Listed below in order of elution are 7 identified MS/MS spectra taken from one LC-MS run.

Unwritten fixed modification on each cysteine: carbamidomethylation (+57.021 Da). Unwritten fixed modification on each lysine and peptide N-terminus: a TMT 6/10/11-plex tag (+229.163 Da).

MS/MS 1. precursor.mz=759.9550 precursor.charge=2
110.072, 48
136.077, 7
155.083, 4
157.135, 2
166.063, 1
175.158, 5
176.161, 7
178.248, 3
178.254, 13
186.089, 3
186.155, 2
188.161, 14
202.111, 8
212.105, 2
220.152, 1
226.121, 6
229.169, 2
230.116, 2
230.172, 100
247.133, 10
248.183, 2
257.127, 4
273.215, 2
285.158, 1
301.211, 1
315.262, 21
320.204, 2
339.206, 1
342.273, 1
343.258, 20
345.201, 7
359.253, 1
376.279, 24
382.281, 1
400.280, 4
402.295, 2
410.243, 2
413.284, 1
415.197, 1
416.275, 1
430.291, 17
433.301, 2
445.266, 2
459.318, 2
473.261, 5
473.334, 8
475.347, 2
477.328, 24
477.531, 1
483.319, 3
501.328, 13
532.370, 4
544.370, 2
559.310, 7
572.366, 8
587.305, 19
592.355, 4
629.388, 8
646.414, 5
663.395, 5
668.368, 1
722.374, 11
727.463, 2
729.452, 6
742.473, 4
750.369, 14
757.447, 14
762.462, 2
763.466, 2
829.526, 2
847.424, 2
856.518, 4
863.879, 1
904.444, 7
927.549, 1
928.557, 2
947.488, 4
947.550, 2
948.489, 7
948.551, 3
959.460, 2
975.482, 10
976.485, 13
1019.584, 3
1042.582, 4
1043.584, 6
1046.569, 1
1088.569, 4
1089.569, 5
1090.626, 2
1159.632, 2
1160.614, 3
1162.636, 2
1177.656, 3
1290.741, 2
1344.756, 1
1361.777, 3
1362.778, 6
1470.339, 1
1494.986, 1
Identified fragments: 376.28 (y1), 477.33 (y2), 592.36 (y3), 663.40 (y4), 762.46 (y5), 947.55 (y7), 343.26 (b1), 430.29 (b2), 501.33 (b3), 572.37 (b4), 629.39 (b5), 757.45 (b6), 856.52 (b7), 927.55 (b8), 1042.58 (b9), 359.25 (y1-NH3), 459.32 (y2-H2O), 1159.63 (y10-NH3), 483.32 (b3-H2O), 315.26 (a1), 402.30 (a2), 473.33 (a3), 544.37 (a4), 729.45 (a6), 212.11 (int SAA-H2O), 230.12 (int SAA), 257.13 (int AGQ), 285.16 (int GQV), 230.17 (cleaved tag)
Potential peptides: {"ISAAGQVADTK": "almost certain"}
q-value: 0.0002

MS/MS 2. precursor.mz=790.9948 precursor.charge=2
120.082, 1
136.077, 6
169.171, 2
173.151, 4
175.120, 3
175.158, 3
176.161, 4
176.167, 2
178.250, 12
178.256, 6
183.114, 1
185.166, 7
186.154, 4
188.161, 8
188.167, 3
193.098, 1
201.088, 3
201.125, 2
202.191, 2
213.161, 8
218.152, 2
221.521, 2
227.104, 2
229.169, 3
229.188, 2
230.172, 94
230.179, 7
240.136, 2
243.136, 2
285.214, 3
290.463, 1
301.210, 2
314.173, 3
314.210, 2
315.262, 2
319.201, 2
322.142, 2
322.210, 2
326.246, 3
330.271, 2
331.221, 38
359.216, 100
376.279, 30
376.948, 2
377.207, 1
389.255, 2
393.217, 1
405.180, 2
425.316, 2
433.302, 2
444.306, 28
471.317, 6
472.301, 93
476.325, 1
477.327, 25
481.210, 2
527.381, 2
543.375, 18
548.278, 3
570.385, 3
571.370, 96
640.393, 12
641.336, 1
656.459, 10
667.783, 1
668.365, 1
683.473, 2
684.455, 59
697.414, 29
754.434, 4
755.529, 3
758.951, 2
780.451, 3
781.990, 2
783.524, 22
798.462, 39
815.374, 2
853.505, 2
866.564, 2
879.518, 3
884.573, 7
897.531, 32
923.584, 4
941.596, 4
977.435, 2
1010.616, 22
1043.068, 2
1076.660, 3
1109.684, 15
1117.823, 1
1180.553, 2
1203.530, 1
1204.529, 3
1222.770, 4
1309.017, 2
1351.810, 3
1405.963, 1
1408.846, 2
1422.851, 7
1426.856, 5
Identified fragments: 376.28 (y1), 477.33 (y2), 640.39 (y3), 697.41 (y4), 798.46 (y5), 897.53 (y6), 1010.62 (y7), 1109.68 (y8), 1222.77 (y9), 359.22 (b1), 472.30 (b2), 571.37 (b3), 684.46 (b4), 783.52 (b5), 884.57 (b6), 941.60 (b7), 780.45 (y5-H2O), 879.52 (y6-H2O), 866.56 (b6-H2O), 923.58 (b7-H2O), 331.22 (a1), 444.31 (a2), 543.38 (a3), 656.46 (a4), 755.53 (a5), 781.99 (precursor-H2O++), 183.11 (int VT-H2O), 185.17 (int IV-CO), 201.13 (int VT), 213.16 (int IV), 314.21 (int IVT), 322.14 (int TGY), 326.25 (int IVI), 425.32 (int IVIV), 136.08 (immonium Y), 230.17 (cleaved tag)
Potential peptides: {"EIVIVTGYTK": "almost certain"}
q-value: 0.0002

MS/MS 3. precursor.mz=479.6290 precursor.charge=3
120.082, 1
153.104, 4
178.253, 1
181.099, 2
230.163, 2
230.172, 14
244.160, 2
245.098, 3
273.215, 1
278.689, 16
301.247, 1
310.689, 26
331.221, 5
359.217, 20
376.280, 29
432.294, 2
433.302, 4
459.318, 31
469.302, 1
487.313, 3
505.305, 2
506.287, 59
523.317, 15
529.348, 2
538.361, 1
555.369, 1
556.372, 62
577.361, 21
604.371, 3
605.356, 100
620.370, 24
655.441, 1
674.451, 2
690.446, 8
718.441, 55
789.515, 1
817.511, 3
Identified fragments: 376.28 (y1), 523.32 (y2), 620.37 (y3), 310.69 (y3++), 359.22 (b1), 506.29 (b2), 605.36 (b3), 718.44 (b4), 817.51 (b5), 459.32 (y2-CH4SO), 505.31 (y2-H2O), 556.37 (y3-CH4SO), 278.69 (y3-CH4SO++), 655.44 (y4-CH4SO), 331.22 (a1), 577.36 (a3), 690.45 (a4), 789.52 (a5), 245.10 (int PM[Oxidation]), 120.08 (immonium F), 230.17 (cleaved tag)
Potential peptides: {"EFVLVPM[Oxidation]K": "almost certain"}
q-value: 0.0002

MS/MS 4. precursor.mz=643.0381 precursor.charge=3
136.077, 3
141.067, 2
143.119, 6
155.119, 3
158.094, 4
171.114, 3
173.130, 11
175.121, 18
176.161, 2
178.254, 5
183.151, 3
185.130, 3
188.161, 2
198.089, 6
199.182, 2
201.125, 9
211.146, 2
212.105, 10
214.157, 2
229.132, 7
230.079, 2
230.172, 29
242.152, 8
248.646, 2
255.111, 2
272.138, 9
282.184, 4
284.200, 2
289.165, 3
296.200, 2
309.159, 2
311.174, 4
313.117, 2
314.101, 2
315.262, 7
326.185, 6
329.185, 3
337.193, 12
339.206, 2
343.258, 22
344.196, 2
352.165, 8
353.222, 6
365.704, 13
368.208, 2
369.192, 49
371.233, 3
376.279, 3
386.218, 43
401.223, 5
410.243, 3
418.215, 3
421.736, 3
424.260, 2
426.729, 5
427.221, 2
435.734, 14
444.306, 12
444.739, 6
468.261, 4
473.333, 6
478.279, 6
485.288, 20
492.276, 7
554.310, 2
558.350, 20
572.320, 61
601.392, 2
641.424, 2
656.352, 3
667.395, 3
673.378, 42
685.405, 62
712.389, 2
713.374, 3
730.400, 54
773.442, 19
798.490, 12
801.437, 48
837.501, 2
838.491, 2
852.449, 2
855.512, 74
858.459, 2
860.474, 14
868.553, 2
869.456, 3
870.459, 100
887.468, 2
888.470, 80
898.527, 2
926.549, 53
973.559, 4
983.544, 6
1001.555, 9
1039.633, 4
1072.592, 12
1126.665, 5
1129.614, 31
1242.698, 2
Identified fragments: 175.12 (y1), 289.17 (y2), 386.22 (y3), 485.29 (y4), 572.32 (y5), 685.41 (y6), 798.49 (y7), 855.51 (y8), 926.55 (y9), 1039.63 (y10), 1126.67 (y11), 343.26 (b1), 444.31 (b2), 558.35 (b3), 673.38 (b4), 730.40 (b5), 801.44 (b6), 888.47 (b7), 1001.56 (b8), 1072.59 (b9), 1129.61 (b10), 1242.70 (b11), 158.09 (y1-NH3), 272.14 (y2-NH3), 368.21 (y3-H2O), 369.19 (y3-NH3), 468.26 (y4-NH3), 554.31 (y5-H2O), 667.40 (y6-H2O), 837.50 (y8-H2O), 838.49 (y8-NH3), 656.35 (b4-NH3), 712.39 (b5-H2O), 713.37 (b5-NH3), 870.46 (b7-H2O), 983.54 (b8-H2O), 315.26 (a1), 773.44 (a6), 860.47 (a7), 973.56 (a8), 143.12 (int GI-CO), 171.11 (int GI), 173.13 (int SI-CO), 185.13 (int IA), 201.13 (int SI), 212.11 (int PN), 230.08 (int ND), 242.15 (int IAG), 284.20 (int GII), 311.17 (int VPN), 329.19 (int GASI), 371.23 (int GIIS), 230.17 (cleaved tag)
Potential peptides: {"ITNDGASIAGIISVPNR": "almost certain"}
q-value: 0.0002

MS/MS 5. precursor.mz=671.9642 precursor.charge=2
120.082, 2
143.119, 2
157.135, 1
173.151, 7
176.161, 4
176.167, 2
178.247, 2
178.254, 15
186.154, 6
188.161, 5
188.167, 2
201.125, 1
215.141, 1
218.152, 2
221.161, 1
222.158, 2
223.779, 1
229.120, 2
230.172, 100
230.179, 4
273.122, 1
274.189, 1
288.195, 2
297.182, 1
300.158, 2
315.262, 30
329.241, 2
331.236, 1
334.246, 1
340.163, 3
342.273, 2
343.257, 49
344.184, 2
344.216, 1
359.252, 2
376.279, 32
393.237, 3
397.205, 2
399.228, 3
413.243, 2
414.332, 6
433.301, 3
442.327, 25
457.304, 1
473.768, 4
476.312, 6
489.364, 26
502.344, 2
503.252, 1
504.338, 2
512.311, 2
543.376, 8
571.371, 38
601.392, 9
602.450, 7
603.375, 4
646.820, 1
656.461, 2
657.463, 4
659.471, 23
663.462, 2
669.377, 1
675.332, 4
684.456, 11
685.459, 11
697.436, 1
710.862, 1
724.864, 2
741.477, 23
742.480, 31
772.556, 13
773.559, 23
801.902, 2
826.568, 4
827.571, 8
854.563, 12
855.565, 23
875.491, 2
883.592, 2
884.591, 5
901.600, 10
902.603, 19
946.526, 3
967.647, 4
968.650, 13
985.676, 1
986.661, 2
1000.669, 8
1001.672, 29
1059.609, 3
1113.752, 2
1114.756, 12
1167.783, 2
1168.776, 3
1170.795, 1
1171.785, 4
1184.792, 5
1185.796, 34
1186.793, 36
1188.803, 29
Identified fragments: 376.28 (y1), 489.36 (y2), 602.45 (y3), 659.47 (y4), 772.56 (y5), 901.60 (y6), 1000.67 (y7), 343.26 (b1), 442.33 (b2), 571.37 (b3), 684.46 (b4), 741.48 (b5), 854.56 (b6), 967.65 (b7), 359.25 (y1-NH3), 883.59 (y6-H2O), 315.26 (a1), 414.33 (a2), 543.38 (a3), 656.46 (a4), 826.57 (a6), 300.16 (int ELG), 399.23 (int VELG), 413.24 (int ELGI), 230.17 (cleaved tag)
Potential peptides: {"LVELGILK": "almost certain"}
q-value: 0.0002

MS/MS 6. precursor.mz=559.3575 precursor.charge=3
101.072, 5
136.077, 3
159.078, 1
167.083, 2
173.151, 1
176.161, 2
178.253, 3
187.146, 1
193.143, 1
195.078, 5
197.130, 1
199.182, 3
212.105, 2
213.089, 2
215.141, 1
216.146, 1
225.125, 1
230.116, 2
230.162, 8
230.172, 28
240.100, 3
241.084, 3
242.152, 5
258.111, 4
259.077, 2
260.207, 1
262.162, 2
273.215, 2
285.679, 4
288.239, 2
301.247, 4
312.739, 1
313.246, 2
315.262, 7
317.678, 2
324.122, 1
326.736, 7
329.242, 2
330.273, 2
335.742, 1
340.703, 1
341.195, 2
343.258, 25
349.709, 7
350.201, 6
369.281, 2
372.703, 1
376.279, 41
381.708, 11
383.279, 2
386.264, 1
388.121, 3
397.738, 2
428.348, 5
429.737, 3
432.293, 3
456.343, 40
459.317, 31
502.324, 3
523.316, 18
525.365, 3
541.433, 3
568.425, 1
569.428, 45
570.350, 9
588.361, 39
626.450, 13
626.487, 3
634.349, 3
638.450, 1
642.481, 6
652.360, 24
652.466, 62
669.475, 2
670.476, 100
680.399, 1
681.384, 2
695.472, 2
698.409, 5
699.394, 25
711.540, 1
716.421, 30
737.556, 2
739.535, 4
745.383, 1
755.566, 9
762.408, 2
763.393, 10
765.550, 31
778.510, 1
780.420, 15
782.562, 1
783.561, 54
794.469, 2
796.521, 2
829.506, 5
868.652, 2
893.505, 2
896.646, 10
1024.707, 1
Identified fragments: 376.28 (y1), 523.32 (y2), 262.16 (y2++), 652.36 (y3), 780.42 (y4), 893.51 (y5), 343.26 (b1), 456.34 (b2), 569.43 (b3), 670.48 (b4), 783.56 (b5), 896.65 (b6), 1024.71 (b7), 459.32 (y2-CH4SO), 230.16 (y2-CH4SO++), 588.36 (y3-CH4SO), 634.35 (y3-H2O), 317.68 (y3-H2O++), 716.42 (y4-CH4SO), 762.41 (y4-H2O), 763.39 (y4-NH3), 381.71 (y4-H2O++), 829.51 (y5-CH4SO), 652.47 (b4-H2O), 765.55 (b5-H2O), 315.26 (a1), 428.35 (a2), 541.43 (a3), 642.48 (a4), 755.57 (a5), 868.65 (a6), 187.15 (int LT-CO), 197.13 (int LT-H2O), 215.14 (int LT), 230.12 (int QE-CO), 240.10 (int QE-H2O), 242.15 (int IQ), 258.11 (int QE), 101.07 (immonium Q), 230.17 (cleaved tag)
Potential peptides: {"LILTLIQEM[Oxidation]K": "almost certain"}
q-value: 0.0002

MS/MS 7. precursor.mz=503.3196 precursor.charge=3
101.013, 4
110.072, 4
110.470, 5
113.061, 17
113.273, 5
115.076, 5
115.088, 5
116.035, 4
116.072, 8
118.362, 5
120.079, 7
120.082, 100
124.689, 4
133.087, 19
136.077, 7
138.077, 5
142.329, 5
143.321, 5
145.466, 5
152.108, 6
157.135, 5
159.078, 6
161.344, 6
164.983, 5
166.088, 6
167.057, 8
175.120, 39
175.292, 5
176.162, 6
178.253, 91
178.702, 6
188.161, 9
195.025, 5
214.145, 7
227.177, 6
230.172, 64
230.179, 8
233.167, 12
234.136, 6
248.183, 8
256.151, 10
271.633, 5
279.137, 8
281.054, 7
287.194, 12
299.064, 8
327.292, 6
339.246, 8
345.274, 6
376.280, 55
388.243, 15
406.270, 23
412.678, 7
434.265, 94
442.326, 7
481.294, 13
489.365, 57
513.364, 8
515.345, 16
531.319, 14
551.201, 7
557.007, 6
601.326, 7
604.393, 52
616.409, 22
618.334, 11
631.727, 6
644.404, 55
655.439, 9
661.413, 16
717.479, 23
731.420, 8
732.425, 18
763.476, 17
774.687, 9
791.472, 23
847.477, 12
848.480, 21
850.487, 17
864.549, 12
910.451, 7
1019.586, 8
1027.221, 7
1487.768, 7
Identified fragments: 376.28 (y1), 489.37 (y2), 604.39 (y3), 717.48 (y4), 864.55 (y5), 287.19 (b1), 434.27 (b2), 531.32 (b3), 644.40 (b4), 791.47 (b5), 1019.59 (b7), 406.27 (a2), 616.41 (a4), 763.48 (a5), 120.08 (immonium F), 230.17 (cleaved tag)
Potential peptides: {"GFPIFLDLK": "almost certain"}
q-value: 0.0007

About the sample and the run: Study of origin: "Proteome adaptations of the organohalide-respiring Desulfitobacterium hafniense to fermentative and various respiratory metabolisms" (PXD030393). The sample was sourced from Desulfitobacterium hafniense DCB-2. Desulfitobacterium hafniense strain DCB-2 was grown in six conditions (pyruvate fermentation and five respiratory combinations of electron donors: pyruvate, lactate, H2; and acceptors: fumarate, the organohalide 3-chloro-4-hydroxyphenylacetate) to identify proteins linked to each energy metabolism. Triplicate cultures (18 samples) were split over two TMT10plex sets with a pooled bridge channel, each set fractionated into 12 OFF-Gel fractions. Recorded for this sample: strain: DCB-2; material: cells; extract: OFF-Gel peptide fraction; fraction: 07. The proteins had been digested by trypsin. Acquisition details: instrument Orbitrap Fusion Lumos, fragmentation HCD.